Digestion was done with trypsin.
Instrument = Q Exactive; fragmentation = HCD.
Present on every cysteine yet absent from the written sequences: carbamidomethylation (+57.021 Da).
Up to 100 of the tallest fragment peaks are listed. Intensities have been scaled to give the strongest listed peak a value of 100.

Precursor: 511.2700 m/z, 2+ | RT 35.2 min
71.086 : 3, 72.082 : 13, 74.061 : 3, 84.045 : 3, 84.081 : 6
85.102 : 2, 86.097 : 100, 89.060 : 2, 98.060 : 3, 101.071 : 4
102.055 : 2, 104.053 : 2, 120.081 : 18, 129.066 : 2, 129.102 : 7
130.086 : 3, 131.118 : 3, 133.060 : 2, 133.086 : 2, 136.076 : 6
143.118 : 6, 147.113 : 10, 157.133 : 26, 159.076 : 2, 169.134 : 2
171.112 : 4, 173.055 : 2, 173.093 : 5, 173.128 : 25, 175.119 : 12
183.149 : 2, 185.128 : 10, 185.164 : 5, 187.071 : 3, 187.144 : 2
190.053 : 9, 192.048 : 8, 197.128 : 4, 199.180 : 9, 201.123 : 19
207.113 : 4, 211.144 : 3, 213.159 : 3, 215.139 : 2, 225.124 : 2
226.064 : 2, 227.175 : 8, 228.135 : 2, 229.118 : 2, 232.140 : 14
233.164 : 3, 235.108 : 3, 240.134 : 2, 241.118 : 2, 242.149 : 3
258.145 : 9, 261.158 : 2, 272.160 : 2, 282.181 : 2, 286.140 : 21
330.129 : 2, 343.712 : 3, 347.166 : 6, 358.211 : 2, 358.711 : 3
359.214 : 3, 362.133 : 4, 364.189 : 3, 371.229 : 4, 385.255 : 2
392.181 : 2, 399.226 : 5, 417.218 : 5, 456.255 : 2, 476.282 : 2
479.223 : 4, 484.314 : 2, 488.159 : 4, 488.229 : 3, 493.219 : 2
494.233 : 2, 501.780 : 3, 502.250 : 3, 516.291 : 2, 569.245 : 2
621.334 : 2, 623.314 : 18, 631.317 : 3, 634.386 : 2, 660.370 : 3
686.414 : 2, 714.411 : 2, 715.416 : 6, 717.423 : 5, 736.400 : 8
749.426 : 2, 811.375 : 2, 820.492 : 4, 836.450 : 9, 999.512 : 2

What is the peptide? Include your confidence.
{"DGLLLYN[Deamidated]GR": 0.99}

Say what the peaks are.
m/z 175.119: y1
m/z 232.140: y2
m/z 347.166: y3
m/z 623.314: y5
m/z 736.400: y6
m/z 173.055: b2
m/z 286.140: b3
m/z 399.226: b4
m/z 258.145: a3
m/z 371.229: a4
m/z 392.181: internal-LYN[Deamidated]
m/z 86.097: imm(L/I)
m/z 136.076: imm(Y)

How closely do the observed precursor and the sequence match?
+1.4 ppm, based on a calculated m/z of 511.2693.

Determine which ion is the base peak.
That's imm(L/I) at m/z 86.097, in other words the immonium ion of leucine or isoleucine.

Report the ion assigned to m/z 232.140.
Identity of m/z 232.140: y2 - the last 2 residues (GR), charge 1+.